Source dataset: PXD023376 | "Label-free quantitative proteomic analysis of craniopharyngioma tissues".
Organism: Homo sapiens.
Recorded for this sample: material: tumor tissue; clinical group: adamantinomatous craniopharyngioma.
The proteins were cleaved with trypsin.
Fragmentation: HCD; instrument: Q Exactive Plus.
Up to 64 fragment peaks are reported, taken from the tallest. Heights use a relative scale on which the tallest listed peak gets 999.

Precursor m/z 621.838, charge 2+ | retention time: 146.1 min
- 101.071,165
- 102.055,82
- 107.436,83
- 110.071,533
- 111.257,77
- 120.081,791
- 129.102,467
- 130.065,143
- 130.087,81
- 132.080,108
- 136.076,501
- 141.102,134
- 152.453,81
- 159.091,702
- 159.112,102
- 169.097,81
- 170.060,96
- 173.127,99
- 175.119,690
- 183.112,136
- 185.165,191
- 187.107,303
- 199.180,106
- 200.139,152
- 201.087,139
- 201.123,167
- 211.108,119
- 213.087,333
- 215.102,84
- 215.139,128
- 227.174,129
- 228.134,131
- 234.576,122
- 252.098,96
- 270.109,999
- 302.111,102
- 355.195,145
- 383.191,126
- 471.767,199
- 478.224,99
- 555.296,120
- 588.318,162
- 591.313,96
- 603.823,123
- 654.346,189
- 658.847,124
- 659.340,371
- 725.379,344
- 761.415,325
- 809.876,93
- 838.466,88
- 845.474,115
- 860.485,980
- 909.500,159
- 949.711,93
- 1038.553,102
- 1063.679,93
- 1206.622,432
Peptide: DPGIVGLLTSDR
Match probability: 0.99
Other possibilities: n/a
Mods: none
Elemental formula: C53H91N15O19
Theoretical neutral mass: 1241.6616 Da
Intensity explained: 30%
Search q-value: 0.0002
Protein's organism: Homo sapiens
What each peak is:
| m/z | ion |
|---|---|
| 270.109 | b3 |
| 860.485 | y8 |
| 175.119 | y1 |
| 213.087 | b2 |
| 761.415 | y7 |
| 355.195 | a4 |
| 383.191 | b4 |
| 478.224 | y4 |
| 591.313 | y5 |
| 252.098 | b3-H2O |